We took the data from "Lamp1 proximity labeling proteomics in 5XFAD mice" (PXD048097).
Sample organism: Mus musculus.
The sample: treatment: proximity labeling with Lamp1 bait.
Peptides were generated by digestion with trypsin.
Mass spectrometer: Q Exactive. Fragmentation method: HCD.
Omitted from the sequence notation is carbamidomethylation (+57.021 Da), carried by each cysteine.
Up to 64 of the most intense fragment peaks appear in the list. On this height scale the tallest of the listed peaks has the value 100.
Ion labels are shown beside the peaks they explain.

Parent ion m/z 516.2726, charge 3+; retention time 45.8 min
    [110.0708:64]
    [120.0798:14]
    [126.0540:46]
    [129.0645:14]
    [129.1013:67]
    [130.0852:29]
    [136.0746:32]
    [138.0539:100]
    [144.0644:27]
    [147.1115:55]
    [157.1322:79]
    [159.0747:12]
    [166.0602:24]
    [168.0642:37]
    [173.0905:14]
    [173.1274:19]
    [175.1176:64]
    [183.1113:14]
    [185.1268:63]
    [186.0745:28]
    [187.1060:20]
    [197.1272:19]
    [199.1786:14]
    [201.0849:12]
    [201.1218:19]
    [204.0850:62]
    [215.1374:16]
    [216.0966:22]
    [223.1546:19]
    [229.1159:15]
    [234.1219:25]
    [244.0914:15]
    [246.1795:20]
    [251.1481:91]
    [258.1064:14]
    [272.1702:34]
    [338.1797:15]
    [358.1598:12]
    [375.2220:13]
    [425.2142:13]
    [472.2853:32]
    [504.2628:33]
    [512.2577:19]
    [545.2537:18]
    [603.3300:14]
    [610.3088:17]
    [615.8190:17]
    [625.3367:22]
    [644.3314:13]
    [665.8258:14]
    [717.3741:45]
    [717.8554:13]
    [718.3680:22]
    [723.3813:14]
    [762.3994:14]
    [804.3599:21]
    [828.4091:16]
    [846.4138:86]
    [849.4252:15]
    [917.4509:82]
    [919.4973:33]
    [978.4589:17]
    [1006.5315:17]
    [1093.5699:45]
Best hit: no reliable match
Precursor neutral mass: 1545.796 Da